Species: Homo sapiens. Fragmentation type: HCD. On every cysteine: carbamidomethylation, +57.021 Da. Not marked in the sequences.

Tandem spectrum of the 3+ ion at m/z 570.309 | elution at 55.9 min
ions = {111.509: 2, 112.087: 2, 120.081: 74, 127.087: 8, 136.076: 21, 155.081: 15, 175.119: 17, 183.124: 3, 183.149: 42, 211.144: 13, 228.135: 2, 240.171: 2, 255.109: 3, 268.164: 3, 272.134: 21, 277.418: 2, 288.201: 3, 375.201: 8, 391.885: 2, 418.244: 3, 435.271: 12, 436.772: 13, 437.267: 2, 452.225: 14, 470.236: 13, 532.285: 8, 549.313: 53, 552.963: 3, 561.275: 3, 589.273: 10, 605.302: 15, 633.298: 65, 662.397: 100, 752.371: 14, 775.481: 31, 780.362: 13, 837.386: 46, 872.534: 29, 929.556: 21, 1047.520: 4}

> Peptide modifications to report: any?
No.

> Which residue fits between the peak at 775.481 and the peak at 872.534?
The spacing comes out at 97.053. That corresponds to proline (P), residue mass 97.053.

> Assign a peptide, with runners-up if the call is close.
RDPTYFGPILNFLR (99%)

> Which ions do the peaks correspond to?
y5 at 662.397 | immonium F at 120.081 | b5 at 633.298 | y4 at 549.313 | b7 at 837.386 | int PI-CO at 183.149 | y6 at 775.481 | y7 at 872.534 | y8 at 929.556 | b2 at 272.134 | immonium Y at 136.076 | y1 at 175.119 | int GP at 155.081 | a5 at 605.302 | a6 at 752.371 | b4-H2O at 452.225 | int PI at 211.144 | y7 2+ at 436.772 | b4 at 470.236 | b6 at 780.362 | y3 at 435.271 | int LNF at 375.201 | int GP-CO at 127.087 | y4-NH3 at 532.285 | b9 at 1047.520 | int GPI at 268.164 | b2-NH3 at 255.109 | y3-NH3 at 418.244 | y2 at 288.201 | int LN at 228.135 | immonium R-NH3 at 112.087

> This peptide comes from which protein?
BTB/POZ domain-containing protein KCTD17 (KCTD17, Q8N5Z5), residues 73 to 86.